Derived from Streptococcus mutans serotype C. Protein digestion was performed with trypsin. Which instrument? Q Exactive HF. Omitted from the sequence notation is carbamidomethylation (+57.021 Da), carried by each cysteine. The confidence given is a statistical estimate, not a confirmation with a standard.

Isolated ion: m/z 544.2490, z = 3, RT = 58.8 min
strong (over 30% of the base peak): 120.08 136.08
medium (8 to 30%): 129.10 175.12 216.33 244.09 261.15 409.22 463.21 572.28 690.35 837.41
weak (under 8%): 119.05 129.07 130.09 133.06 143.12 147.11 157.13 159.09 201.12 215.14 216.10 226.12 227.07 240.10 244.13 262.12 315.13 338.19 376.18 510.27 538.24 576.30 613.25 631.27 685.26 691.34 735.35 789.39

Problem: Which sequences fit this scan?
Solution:
  DQATNTYFNISDNK (confident)

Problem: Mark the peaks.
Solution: 136.08 (imm(Y)) | 120.08 (imm(F)) | 129.10 (y1-H2O) | 463.21 (y4) | 261.15 (y2) | 837.41 (y7) | 690.35 (y6) | 244.09 (b2) | 576.30 (y5) | 262.12 (internal-FN) | 216.10 (a2) | 631.27 (b6) | 613.25 (b6-H2O) | 130.09 (y1-NH3) | 227.07 (b2-NH3) | 244.13 (y2-NH3) | 315.13 (b3) | 201.12 (internal-IS) | 147.11 (y1) | 376.18 (y3) | 538.24 (precursor-H2O 3+)

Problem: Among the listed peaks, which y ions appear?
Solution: y1, y2, y3, y4, y5, y6 and y7.

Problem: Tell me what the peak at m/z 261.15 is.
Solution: You are looking at y2 at m/z 261.15, which corresponds to the last 2 residues (NK), charge 1+.

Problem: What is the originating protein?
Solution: Glucosyltransferase-I (gtfB, P08987), residues 1038 to 1051.